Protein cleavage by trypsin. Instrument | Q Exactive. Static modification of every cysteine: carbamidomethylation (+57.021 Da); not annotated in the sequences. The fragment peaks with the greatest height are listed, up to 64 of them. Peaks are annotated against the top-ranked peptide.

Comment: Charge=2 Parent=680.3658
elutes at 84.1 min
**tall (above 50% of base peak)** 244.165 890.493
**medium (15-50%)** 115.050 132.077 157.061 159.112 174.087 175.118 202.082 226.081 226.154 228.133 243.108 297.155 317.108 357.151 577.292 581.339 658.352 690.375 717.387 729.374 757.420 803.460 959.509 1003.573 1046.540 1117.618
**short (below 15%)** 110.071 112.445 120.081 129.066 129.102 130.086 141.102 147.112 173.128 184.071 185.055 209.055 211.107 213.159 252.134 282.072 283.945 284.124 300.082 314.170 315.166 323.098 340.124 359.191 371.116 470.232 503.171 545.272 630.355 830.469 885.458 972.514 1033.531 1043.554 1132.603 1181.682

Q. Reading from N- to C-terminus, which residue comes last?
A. Arginine (R)

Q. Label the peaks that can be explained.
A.
  890.49 y8
  690.38 y6
  243.11 b2
  1117.62 y10
  226.08 b2-NH3
  297.16 internal NLS-H2O
  577.29 y5
  357.15 b3
  1003.57 y9
  803.46 y7
  175.12 y1
  340.12 b3-NH3
  470.23 b4
  315.17 internal NLS

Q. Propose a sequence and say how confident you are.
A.
1) NQNLSILSEVSR	almost certain
Probable second peptide in the scan: NSDADVVIWDPK (2+, m/z 679.83): y1 147.11, b2 202.08, y2 244.17, b3 317.11, y3 359.19, b5 503.17, y4 545.27, y5 658.35, y6 757.42